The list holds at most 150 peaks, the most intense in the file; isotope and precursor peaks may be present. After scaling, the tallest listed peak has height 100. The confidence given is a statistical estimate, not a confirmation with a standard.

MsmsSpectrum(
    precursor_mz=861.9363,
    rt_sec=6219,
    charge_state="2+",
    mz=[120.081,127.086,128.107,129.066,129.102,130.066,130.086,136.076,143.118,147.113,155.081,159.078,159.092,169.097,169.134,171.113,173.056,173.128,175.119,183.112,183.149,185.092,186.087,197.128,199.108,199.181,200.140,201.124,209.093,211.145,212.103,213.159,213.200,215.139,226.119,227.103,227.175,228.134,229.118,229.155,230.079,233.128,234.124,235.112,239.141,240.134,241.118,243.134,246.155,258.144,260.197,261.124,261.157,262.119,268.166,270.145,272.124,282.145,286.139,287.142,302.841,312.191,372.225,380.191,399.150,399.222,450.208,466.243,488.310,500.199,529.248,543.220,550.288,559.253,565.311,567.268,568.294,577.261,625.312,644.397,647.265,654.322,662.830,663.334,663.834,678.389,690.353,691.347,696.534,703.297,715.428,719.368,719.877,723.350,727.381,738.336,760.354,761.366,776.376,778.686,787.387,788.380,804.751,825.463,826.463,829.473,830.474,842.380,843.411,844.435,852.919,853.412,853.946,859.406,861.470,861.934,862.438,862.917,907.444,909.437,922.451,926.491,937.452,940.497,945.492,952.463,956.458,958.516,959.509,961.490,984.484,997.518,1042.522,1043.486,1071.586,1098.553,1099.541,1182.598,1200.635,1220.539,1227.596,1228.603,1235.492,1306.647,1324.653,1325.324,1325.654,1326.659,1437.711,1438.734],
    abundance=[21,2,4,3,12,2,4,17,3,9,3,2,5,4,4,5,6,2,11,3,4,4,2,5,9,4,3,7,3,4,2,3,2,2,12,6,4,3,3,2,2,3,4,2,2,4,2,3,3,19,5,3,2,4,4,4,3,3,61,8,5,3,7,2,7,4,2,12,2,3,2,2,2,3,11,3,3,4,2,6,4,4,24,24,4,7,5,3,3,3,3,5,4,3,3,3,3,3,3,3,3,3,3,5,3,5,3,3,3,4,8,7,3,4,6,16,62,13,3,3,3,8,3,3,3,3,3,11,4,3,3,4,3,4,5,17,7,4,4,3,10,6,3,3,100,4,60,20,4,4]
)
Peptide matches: {"DGLLPED[Carbamidomethyl]TFIVGYAR": "90%"}
PTMs: carbamidomethylation on D7; Calculated mass: 1721.8625 Da; Bonds covered: 12 of 14; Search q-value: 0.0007; Precursor neutral mass: 1721.858 Da; Order not fixed by the main ion series: D1-G2, G12-Y13
What each peak is: Imm-F = 120.08; Imm-Y = 136.08; internal-GL-28 = 143.12; internal-GL = 171.11; b2 = 173.06; y1 = 175.12; internal-LP-28 = 183.15; internal-PE-28 = 199.11; internal-LL-28 = 199.18; internal-PE-18 = 209.09; internal-LP = 211.15; internal-IV = 213.16; internal-PE = 227.10; internal-LL = 227.18; y2 = 246.16; a3 = 258.14; b3 = 286.14; b3 iso1 = 287.14; internal-PED[Carbamidomethyl] = 399.15; b4 = 399.22; y4 = 466.24; internal-PED[Carbamidomethyl]T = 500.20; y5 = 565.31; b6 = 625.31; internal-PED[Carbamidomethyl]TF = 647.27; y11-17(2+) = 654.32; y11(2+) = 662.83; y11(2+) iso1 = 663.33; y11(2+) iso2 = 663.83; y6 = 678.39; y12(2+) = 719.37; internal-PED[Carbamidomethyl]TFI = 760.35; y7 = 825.46; y7 iso1 = 826.46; p-18(2+) = 852.92; p-18(2+) iso1 = 853.41; p(2+) = 861.93; y8 = 926.49; y9 = 1098.55; y10 = 1227.60; y10 iso1 = 1228.60; y11-18 = 1306.65; y11 = 1324.65; y11 iso1 = 1325.65; y11 iso2 = 1326.66; y12 = 1437.71

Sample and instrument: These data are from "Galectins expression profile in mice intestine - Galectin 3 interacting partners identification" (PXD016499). Sample source (organism): Mus musculus. Protein digestion was performed with trypsin. Fragmentation used: HCD.